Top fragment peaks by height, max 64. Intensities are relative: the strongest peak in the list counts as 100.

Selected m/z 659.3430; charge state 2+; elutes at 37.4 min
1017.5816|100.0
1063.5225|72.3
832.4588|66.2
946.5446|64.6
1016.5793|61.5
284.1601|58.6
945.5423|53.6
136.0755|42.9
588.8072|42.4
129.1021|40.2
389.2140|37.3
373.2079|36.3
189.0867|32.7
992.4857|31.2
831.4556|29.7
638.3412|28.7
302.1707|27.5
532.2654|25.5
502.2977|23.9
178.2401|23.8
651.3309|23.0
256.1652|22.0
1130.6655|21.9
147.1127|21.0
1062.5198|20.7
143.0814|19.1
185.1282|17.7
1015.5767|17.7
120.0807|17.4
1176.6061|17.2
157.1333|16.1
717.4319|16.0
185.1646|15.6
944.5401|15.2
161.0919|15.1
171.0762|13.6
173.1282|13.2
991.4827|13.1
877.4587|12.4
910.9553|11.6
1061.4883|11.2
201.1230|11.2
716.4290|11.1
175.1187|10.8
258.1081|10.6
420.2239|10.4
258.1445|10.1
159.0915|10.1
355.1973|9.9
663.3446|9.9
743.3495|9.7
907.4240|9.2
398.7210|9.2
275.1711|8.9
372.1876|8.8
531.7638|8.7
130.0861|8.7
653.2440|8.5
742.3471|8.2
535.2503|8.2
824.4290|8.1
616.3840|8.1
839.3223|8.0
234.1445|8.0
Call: [+43.0058]-VIADNVKDWSK
Confidence: 40%
Peak annotations: y1 at 147.1127; y2 at 234.1445; y3 at 420.2239; y4 at 535.2503; y5 at 663.3446; y8 at 991.4827; y9 at 1062.5198; y9++ at 531.7638; b1 at 143.0814; b2 at 256.1652; y1-H2O at 129.1021; y1-NH3 at 130.0861; immonium W at 159.0915

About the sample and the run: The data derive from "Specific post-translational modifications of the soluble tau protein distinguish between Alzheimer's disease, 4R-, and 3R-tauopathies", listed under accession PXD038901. This one is from Homo sapiens. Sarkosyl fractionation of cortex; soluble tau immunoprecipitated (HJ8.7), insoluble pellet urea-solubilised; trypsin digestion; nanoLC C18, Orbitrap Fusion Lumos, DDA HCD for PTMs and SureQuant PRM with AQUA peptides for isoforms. Sample details: material: post mortem brain cortex. Proteolysis was carried out with trypsin. Which instrument and fragmentation? Orbitrap Fusion Lumos and HCD.